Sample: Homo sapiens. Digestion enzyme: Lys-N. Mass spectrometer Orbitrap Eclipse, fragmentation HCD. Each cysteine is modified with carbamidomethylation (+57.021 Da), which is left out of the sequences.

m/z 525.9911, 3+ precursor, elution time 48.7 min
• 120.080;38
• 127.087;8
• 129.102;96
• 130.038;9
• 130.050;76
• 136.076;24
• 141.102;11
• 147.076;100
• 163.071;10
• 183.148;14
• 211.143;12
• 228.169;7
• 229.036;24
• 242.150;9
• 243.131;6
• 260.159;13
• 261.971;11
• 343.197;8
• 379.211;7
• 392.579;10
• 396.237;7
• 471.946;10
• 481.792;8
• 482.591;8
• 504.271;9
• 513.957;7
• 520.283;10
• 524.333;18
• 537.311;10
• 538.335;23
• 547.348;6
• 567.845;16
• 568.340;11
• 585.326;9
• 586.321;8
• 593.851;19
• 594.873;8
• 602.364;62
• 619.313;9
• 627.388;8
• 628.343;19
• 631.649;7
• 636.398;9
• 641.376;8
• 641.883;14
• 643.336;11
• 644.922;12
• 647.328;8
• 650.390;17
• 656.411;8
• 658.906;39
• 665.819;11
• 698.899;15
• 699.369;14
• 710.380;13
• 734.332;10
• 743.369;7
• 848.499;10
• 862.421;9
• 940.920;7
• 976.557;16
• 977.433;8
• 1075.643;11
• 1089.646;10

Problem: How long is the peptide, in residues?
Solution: Its length is 13 residues.

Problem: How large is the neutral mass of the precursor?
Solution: 1574.951 Da = 3 × (m/z − 1.00728).

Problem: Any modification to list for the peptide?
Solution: No modification to report.

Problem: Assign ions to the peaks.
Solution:
* 147.076 = y1
* 260.159 = y2
* 228.169 = b2
* 481.792 = b8^2
* 538.335 = b9^2
* 602.364 = b10^2
* 658.906 = b11^2
* 130.050 = y1-NH3
* 242.150 = y2-H2O
* 243.131 = y2-NH3
* 1089.646 = y9-NH3
* 211.143 = b2-NH3
* 593.851 = b10-NH3^2
* 650.390 = b11-NH3^2
* 379.211 = QHI internal

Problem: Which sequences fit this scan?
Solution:
1) KVIEKVQHIQLLQ 99%

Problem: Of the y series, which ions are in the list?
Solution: y1 and y2.

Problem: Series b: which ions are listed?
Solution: b2, b8, b9, b10 and b11.

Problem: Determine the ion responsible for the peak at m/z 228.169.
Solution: m/z 228.169: b2, the first 2 residues (KV), charge 1+.

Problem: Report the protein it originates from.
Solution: Fibrinogen alpha chain (FGA, P02671), residues 144 to 156.